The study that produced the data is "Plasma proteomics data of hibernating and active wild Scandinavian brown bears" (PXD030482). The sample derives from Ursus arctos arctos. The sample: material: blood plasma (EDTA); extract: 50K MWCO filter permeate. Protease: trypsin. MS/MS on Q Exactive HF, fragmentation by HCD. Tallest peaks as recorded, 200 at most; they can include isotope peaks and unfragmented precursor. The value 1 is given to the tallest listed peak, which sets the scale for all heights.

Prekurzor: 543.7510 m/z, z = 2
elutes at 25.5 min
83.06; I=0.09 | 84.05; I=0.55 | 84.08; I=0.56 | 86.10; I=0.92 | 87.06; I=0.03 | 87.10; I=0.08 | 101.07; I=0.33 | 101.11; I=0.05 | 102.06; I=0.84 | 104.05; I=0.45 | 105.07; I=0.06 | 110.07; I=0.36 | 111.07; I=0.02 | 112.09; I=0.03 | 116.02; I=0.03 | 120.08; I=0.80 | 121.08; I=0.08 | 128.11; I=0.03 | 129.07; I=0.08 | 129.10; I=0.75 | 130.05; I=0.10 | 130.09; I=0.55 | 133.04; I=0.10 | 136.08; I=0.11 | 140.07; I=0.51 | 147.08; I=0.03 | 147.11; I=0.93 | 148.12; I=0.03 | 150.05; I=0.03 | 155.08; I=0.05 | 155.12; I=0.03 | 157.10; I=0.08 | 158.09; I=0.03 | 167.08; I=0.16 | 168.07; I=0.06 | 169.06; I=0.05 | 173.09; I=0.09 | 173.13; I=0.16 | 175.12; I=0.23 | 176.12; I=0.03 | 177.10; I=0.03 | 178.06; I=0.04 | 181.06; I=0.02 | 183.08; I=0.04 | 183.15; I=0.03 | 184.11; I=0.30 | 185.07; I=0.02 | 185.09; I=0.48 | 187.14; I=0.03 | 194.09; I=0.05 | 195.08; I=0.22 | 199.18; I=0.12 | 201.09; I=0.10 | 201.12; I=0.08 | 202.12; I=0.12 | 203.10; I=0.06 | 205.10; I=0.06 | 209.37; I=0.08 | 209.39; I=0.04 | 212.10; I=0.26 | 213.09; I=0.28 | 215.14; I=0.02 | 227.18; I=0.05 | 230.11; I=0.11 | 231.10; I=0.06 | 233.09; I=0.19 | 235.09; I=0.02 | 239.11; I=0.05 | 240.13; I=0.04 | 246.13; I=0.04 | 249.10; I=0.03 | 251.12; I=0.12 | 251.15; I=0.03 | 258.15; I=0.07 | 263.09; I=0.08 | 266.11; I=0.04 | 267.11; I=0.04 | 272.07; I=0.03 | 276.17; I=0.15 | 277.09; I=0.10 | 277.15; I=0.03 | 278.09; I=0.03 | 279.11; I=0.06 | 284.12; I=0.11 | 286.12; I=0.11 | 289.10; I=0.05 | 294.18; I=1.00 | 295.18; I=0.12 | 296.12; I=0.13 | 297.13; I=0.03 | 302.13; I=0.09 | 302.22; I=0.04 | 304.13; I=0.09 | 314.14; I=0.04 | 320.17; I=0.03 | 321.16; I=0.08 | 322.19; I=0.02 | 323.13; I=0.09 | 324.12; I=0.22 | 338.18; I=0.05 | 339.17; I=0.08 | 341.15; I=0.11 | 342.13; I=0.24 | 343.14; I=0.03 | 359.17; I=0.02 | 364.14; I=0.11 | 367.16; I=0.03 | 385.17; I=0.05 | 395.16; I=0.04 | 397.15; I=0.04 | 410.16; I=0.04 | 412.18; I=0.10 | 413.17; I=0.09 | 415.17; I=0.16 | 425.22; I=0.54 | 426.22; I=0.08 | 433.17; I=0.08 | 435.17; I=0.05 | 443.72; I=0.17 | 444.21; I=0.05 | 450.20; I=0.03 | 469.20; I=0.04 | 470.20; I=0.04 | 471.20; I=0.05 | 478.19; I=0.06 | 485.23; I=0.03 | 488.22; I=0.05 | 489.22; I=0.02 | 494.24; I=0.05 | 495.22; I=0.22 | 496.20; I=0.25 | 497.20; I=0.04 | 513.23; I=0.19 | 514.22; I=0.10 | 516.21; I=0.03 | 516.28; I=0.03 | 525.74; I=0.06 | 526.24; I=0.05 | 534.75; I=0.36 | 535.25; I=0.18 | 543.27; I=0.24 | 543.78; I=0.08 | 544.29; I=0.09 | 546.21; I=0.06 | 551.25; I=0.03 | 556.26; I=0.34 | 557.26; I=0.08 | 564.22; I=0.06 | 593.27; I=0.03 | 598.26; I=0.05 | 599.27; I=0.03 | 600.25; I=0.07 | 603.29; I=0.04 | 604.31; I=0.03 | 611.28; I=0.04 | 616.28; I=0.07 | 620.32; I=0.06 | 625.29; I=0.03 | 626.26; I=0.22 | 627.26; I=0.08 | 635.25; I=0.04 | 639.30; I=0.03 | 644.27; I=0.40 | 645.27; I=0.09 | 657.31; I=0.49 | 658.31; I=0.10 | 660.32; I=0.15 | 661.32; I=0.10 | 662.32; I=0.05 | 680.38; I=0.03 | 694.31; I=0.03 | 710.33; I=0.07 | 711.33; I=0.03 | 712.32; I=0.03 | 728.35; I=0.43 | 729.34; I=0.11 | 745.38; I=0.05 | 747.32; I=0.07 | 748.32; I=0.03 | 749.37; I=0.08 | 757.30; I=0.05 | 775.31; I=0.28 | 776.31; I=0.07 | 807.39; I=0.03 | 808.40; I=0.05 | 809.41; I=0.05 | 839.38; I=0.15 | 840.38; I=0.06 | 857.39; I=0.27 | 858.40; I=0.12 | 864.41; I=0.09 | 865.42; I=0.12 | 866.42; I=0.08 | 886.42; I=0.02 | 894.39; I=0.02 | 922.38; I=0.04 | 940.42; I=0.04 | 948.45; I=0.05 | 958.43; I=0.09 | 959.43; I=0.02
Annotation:
* 84.05 = imm. E-H2O
* 84.08 = imm. K-NH3
* 101.07 = a(1)
* 101.11 = imm. K
* 102.06 = imm. E
* 104.05 = imm. M
* 120.08 = imm. F
* 121.08 = imm. F isotope
* 129.10 = y(1)-H2O
* 130.09 = y(1)-NH3
* 147.11 = y(1)
* 148.12 = y(1) isotope
* 155.08 = int(AT-H2O)
* 173.09 = int(AT)
* 183.08 = int(EA-H2O)
* 201.09 = int(EA)
* 202.12 = a(2)
* 203.10 = int(TE-CO)
* 205.10 = int(TM-CO)
* 212.10 = b(2)-H2O
* 213.09 = b(2)-NH3
* 230.11 = b(2)
* 231.10 = int(TE)
* 233.09 = int(TM)
* 235.09 = int(MM-CO)
* 251.12 = int(MF-CO)
* 263.09 = int(MM)
* 277.15 = y(2)-NH3
* 279.11 = int(MF)
* 284.12 = int(TEA-H2O)
* 286.12 = int(ATM-H2O)
* 294.18 = y(2)
* 295.18 = y(2) isotope
* 302.13 = int(TEA)
* 304.13 = int(ATM)
* 341.15 = b(3)-H2O
* 342.13 = b(3)-NH3
* 364.14 = int(TMM)
* 410.16 = int(MMF)
* 412.18 = b(4)-H2O
* 413.17 = b(4)-NH3
* 425.22 = y(3)
* 426.22 = y(3) isotope
* 433.17 = int(EATM)
* 435.17 = int(ATMM)
* 513.23 = b(5)-H2O
* 514.22 = b(5)-NH3
* 534.75 = prec-H2O 2+
* 535.25 = prec-H2O 2+ isotope
* 556.26 = y(4)
* 557.26 = y(4) isotope
* 639.30 = y(5)-H2O
* 644.27 = b(6)-H2O
* 645.27 = b(6)-H2O isotope
* 657.31 = y(5)
* 658.31 = y(5) isotope
* 710.33 = y(6)-H2O
* 711.33 = y(6)-H2O isotope
* 728.35 = y(6)
* 775.31 = b(7)-H2O
* 839.38 = y(7)-H2O
* 840.38 = y(7)-H2O isotope
* 857.39 = y(7)
* 858.40 = y(7) isotope
* 922.38 = b(8)-H2O
* 940.42 = y(8)-H2O
* 958.43 = y(8)
Putative peptide: QTEATMMFK
Confidence: almost certain
Chemical formula: C46H75N11O15S2
Error: -1.0 ppm
Intensity explained: 57%
Backbone bonds with an ion: 8 of 8
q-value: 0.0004
Observed mass: 1085.487 Da
Residues the ladder does not order: none